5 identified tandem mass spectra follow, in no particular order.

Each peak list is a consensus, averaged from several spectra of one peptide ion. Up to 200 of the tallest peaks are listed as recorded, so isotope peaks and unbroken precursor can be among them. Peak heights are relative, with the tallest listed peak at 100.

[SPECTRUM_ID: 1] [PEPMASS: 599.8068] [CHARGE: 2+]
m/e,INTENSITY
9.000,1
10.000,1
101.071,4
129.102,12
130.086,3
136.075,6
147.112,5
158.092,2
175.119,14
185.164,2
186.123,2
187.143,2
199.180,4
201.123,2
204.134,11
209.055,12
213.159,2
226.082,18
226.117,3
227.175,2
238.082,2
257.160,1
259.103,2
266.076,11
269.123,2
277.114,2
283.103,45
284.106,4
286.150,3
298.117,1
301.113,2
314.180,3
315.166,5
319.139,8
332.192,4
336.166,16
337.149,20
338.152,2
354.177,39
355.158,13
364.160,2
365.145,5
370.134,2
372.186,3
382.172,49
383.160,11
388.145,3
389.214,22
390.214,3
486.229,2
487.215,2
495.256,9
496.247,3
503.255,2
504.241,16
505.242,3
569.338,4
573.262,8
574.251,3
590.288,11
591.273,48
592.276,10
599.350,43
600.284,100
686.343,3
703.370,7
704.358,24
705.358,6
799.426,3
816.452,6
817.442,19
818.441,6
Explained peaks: 147.112 is y1 +K, 204.134 is y2 +G, 332.192 is y3 +Q, 389.214 is y4 +G, 504.241 is y5 +N[+0.9840], 591.273 is y6 +S, 704.358 is y7 +I, 817.442 is y8 +L, 226.082 is b2 +Q[-17.0265]N, 283.103 is b3 +G, 382.172 is b4 +V, 495.256 is b5 +L, 129.102 is y1-18, 130.086 is y1-17, 186.123 is y2-18, 314.180 is y3-18, 315.166 is y3-17, 372.186 is y4-17, 487.215 is y5-17, 573.262 is y6-18, 574.251 is y6-17, 686.343 is y7-18, 799.426 is y8-18, 209.055 is b2-17, 266.076 is b3-17, 364.160 is b4-18, 365.145 is b4-17, 354.177 is a4, 185.164 is VL-28 internal, 199.180 is LI-28 internal, 201.123 is IS internal, 213.159 is VL internal, 227.175 is LI internal, 301.113 is N[+0.9840]GQ internal, 388.145 is SN[+0.9840]GQ internal, 101.071 is imm Q, 284.106 is b3 isotope, 390.214 is y4 isotope, 505.242 is y5 isotope, 592.276 is y6 isotope, 705.358 is y7 isotope, 818.441 is y8 isotope
Candidate: Q[-17.0265]NGVLISN[+0.9840]GQGK 99%
Mods: cyclisation to pyroglutamate on Q1 and deamidation on N8; From protein: Large ribosomal subunit assembly factor BipA (bipA, P0DTT0); Location: 484-495; Organism: Escherichia coli; Order not fixed by the main ion series: Q1-N2

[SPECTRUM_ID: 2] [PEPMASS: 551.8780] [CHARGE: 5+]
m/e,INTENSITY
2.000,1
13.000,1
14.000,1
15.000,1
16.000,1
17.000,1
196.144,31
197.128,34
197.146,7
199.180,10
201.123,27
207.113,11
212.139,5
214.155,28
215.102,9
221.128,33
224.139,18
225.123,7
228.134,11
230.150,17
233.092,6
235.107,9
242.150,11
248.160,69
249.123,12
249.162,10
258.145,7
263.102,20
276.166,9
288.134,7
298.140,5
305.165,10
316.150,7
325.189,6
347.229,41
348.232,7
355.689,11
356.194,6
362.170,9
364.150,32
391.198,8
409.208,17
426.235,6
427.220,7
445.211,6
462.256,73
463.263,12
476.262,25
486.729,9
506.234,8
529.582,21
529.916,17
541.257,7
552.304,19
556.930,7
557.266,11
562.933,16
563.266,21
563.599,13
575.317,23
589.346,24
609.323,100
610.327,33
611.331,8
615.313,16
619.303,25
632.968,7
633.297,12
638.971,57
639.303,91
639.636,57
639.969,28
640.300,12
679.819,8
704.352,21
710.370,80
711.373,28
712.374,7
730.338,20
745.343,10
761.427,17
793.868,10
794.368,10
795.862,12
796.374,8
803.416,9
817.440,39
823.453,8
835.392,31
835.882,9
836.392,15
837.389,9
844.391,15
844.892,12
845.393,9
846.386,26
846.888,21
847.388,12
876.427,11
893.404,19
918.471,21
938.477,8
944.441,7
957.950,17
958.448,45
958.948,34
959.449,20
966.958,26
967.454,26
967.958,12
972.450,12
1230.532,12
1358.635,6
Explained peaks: 248.160 is y2 +TK, 347.229 is y3 +V, 462.256 is y4 +D, 609.323 is y5 +F, 305.165 is y5^2+, 710.370 is y6 +T, 355.689 is y6^2+, 823.453 is y7 +I, 938.477 is y8 +D, 242.150 is b2 +QL, 966.958 is b16^2+, 230.150 is y2-18, 224.139 is b2-18, 225.123 is b2-17, 325.189 is b3-18, 426.235 is b4-18, 427.220 is b4-17, 944.441 is b8-17, 541.257 is b9-17^2+, 793.868 is b13-17^2+, 844.391 is b14-17^2+, 957.950 is b16-18^2+, 958.448 is b16-17^2+, 214.155 is a2, 201.123 is VT internal, 215.102 is DV internal, 221.128 is TF-28 internal, 233.092 is TM internal, 235.107 is FD-28 internal, 249.123 is TF internal, 258.145 is KE internal, 263.102 is FD internal, 298.140 is DVT-18 internal, 316.150 is DVT internal, 362.170 is FDV internal, 364.150 is TFD internal, 506.234 is YRAD internal, 249.162 is y2 isotope, 348.232 is y3 isotope, 356.194 is y6^2+ isotope, 463.263 is y4 isotope, 610.327 is y5 isotope, 611.331 is y5 2nd isotope, 711.373 is y6 isotope, 712.374 is y6 2nd isotope, 794.368 is b13-17^2+ isotope, 844.892 is b14-17^2+ isotope, 845.393 is b14-17^2+ 2nd isotope, 958.948 is b16-17^2+ isotope, 959.449 is b16-17^2+ 2nd isotope, 967.454 is b16^2+ isotope, 967.958 is b16^2+ 2nd isotope
Candidate: QLTTMKEEHYRADTLDITFDVTK 90%
Mods: none; From protein: Glutamate synthase [NADPH] large chain (gltB, P09831); Location: 564-586; Organism: Escherichia coli; Order not fixed by the main ion series: Q1-L2, T3-L15, T22-K23

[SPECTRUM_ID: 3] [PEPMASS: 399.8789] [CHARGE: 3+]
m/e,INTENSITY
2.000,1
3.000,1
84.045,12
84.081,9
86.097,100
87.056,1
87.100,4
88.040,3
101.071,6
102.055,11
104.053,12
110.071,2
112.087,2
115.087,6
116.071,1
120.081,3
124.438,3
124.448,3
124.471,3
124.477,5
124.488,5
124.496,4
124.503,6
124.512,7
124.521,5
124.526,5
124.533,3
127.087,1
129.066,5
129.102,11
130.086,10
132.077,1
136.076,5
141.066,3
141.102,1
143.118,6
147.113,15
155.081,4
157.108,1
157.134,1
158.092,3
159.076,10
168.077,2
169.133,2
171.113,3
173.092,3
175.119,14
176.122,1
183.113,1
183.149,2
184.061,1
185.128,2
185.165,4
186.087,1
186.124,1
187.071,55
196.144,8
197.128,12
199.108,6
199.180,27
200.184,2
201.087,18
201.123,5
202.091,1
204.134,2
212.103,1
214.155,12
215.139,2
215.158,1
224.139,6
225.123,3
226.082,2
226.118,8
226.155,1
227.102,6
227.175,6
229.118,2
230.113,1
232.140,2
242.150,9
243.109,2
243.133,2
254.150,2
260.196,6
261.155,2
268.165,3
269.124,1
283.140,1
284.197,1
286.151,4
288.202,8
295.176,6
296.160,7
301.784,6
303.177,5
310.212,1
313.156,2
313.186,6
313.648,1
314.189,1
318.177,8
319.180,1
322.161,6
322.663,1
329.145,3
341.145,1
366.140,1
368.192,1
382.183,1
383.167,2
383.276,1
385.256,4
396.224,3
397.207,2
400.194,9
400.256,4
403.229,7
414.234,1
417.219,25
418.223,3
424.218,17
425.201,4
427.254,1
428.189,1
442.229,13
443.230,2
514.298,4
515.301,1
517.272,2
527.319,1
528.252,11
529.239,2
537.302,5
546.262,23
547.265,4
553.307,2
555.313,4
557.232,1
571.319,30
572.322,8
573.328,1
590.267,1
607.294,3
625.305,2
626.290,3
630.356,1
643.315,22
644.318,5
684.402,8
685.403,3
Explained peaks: 175.119 is y1 +R, 303.177 is y2 +Q, 417.219 is y3 +N, 546.262 is y4 +E, 643.315 is y5 +P, 322.161 is y5^2+, 242.150 is b2 +QI, 313.186 is b3 +A, 442.229 is b4 +E, 555.313 is b5 +L, 157.108 is y1-18, 158.092 is y1-17, 286.151 is y2-17, 528.252 is y4-18, 529.239 is y4-17, 625.305 is y5-18, 626.290 is y5-17, 313.156 is y5-18^2+, 313.648 is y5-17^2+, 224.139 is b2-18, 225.123 is b2-17, 295.176 is b3-18, 296.160 is b3-17, 424.218 is b4-18, 425.201 is b4-17, 537.302 is b5-18, 101.071 is a1, 214.155 is a2, 414.234 is a4, 527.319 is a5, 157.134 is IA-28 internal, 173.092 is AE-28 internal, 185.128 is IA internal, 199.108 is PE-28 internal, 201.087 is AE internal, 215.139 is EL-28 internal, 227.102 is PE internal, 243.109 is NQ internal, 243.133 is EL internal, 341.145 is PEN internal, 427.254 is IAEL internal, 84.045 is imm E-18, 86.097 is imm L/I, 87.056 is imm N, 102.055 is imm E, 112.087 is imm R-17, 87.100 is imm L/I isotope, 176.122 is y1 isotope, 202.091 is AE internal isotope, 215.158 is a2 isotope, 314.189 is b3 isotope, 322.663 is y5^2+ isotope, 418.223 is y3 isotope, 443.230 is b4 isotope, 547.265 is y4 isotope, 644.318 is y5 isotope
Candidate: QIAELPENQR 99%
Mods: none; Order not fixed by the main ion series: Q1-I2

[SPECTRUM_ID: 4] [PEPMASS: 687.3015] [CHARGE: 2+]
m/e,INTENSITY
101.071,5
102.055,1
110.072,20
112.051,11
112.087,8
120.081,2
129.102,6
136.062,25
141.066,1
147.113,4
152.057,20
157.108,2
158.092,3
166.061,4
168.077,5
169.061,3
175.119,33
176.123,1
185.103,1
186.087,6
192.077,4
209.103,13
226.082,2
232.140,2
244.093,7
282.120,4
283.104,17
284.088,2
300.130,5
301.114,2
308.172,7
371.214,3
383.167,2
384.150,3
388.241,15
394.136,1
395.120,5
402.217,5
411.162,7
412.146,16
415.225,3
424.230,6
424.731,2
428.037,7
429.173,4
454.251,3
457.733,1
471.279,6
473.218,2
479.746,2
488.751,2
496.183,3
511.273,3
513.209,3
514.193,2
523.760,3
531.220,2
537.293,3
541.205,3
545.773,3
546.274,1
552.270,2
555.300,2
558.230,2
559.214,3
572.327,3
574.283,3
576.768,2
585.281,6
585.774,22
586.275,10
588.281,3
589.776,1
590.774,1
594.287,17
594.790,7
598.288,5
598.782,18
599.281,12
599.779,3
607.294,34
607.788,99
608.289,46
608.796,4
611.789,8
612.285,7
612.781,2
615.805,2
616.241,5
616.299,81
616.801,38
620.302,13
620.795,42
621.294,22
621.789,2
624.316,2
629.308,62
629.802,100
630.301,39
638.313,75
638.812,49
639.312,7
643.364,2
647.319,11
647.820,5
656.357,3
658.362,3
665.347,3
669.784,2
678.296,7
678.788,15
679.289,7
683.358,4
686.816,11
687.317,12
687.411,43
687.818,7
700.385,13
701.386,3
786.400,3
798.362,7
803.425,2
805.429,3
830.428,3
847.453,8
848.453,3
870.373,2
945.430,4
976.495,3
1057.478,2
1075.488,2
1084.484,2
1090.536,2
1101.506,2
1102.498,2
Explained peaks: 175.119 is y1 +R, 388.241 is y3 +GR, 798.362 is y7, 945.430 is y8 +F, 473.218 is y8^2+, 186.087 is b2 +QG, 300.130 is b3 +N, 429.173 is b4 +E, 157.108 is y1-18, 371.214 is y3-17, 471.279 is y4-98, 572.327 is y5-98, 643.364 is y6-98, 700.385 is y7-98, 847.453 is y8-98, 424.230 is y8-98^2+, 976.495 is y9-98, 488.751 is y9-98^2+, 1090.536 is y10-98, 545.773 is y10-98^2+, 574.283 is y11-98^2+, 168.077 is b2-18, 169.061 is b2-17, 282.120 is b3-18, 283.104 is b3-17, 411.162 is b4-18, 412.146 is b4-17, 558.230 is b5-18, 559.214 is b5-17, 616.241 is b6-17, 1101.506 is b11-98, 101.071 is a1, 158.092 is a2, 638.313 is prec-98^2+, 678.296 is prec-18^2+, 678.788 is prec-17^2+, 301.114 is GNE internal, 102.055 is imm E, 112.087 is imm R-17, 120.081 is imm F, 176.123 is y1 isotope, 424.731 is y8-98^2+ isotope, 546.274 is y10-98^2+ isotope, 638.812 is prec-98^2+ isotope, 639.312 is prec-98^2+ 2nd isotope, 679.289 is prec-17^2+ isotope, 701.386 is y7-98 isotope, 848.453 is y8-98 isotope, 1102.498 is b11-98 isotope
Candidate: QGNEFGATT[+79.9663]GRR 85% or QGNEFGAT[+79.9663]TGRR 10%
Localization is not certain.
Mods: phosphorylation on T9; From protein: Adenylosuccinate synthetase (purA, P0A7D4); Location: 294-305; Organism: Escherichia coli; Order not fixed by the main ion series: Q1-G2, G6-T9, G10-R11

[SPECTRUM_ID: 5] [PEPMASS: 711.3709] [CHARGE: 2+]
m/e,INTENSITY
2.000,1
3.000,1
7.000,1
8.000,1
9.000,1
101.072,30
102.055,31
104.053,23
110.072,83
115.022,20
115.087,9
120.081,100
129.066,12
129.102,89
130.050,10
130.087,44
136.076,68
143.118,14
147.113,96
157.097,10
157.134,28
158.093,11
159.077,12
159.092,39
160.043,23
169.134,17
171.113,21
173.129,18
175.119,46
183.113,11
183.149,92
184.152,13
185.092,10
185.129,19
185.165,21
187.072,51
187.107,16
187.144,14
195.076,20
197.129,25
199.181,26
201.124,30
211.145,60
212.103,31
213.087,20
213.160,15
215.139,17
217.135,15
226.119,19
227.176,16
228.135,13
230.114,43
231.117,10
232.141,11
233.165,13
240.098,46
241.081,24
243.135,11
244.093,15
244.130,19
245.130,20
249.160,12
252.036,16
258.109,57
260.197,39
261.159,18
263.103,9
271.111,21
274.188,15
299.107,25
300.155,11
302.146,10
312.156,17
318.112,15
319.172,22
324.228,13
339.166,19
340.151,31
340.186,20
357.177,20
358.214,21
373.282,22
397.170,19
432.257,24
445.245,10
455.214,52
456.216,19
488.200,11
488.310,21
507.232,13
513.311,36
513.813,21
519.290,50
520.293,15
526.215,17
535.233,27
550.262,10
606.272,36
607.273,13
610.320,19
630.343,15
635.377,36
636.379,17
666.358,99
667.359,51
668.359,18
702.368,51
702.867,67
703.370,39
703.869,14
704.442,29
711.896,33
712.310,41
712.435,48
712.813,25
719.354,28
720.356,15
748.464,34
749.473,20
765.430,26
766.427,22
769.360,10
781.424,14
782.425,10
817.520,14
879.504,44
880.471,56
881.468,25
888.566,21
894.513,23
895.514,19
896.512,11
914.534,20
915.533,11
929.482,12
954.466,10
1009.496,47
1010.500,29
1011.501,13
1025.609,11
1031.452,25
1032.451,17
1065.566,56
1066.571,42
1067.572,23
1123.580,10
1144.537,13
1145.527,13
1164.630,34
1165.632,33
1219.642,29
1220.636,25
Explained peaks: 147.113 is y1 +K, 260.197 is y2 +I, 373.282 is y3 +L, 488.310 is y4 +D, 635.377 is y5 +F, 748.464 is y6 +L, 879.504 is y7 +M, 1065.566 is y9 +GE, 1164.630 is y10 +V, 258.109 is b2 +QE, 357.177 is b3 +V, 129.102 is y1-18, 130.087 is y1-17, 240.098 is b2-18, 241.081 is b2-17, 339.166 is b3-18, 340.151 is b3-17, 397.170 is b4-17, 526.215 is b5-17, 769.360 is b7-18, 1031.452 is b9-18, 1144.537 is b10-18, 1145.527 is b10-17, 101.072 is a1, 230.114 is a2, 702.368 is prec-18^2+, 318.112 is GEM internal, 507.232 is MLFD internal, 102.055 is imm E, 104.053 is imm M, 120.081 is imm F, 231.117 is a2 isotope, 636.379 is y5 isotope, 702.867 is prec-18^2+ isotope, 703.370 is prec-18^2+ 2nd isotope, 703.869 is prec-18^2+ 3rd isotope, 749.473 is y6 isotope, 1032.451 is b9-18 isotope, 1066.571 is y9 isotope, 1067.572 is y9 2nd isotope, 1165.632 is y10 isotope
Candidate: QEVGEMLFDLIK 99%
Mods: none; Order not fixed by the main ion series: Q1-E2, G4-E5

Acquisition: Material from Escherichia coli was analysed. Note that fragmentation was by HCD.